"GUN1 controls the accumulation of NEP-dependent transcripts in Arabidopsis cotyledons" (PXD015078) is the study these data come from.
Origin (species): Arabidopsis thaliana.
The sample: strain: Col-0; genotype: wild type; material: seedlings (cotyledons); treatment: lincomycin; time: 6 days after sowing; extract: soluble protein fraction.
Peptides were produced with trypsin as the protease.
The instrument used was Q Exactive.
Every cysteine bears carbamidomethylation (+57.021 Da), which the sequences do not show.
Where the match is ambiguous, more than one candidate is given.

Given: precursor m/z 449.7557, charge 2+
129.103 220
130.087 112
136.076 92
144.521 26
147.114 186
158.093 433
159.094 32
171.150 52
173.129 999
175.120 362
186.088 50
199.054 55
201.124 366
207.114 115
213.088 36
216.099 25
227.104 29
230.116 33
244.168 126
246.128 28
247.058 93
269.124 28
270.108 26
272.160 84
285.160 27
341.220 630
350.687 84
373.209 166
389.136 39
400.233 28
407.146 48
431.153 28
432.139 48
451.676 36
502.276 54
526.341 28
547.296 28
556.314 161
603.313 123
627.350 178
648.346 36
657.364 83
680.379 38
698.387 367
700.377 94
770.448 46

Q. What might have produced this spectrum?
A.
  SLAAGGTPPK [99%]

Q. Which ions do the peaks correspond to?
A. 129.103 is y1-18, 130.087 is y1-17, 147.114 is y1, 173.129 is a2, 186.088 is internal-AGG, 201.124 is b2, 216.099 is internal-GGT, 244.168 is y2, 272.160 is b3, 341.220 is y3, 556.314 is y6, 627.350 is y7, 680.379 is y8-18, 698.387 is y8

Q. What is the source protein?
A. Probable galactinol--sucrose galactosyltransferase 6 (RFS6, Q8RX87), residues 229 to 238 (shared; other genes: 5).

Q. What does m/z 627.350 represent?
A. The signal at m/z 627.350 corresponds to y7, namely the last 7 residues (AGGTPPK), charge 1+.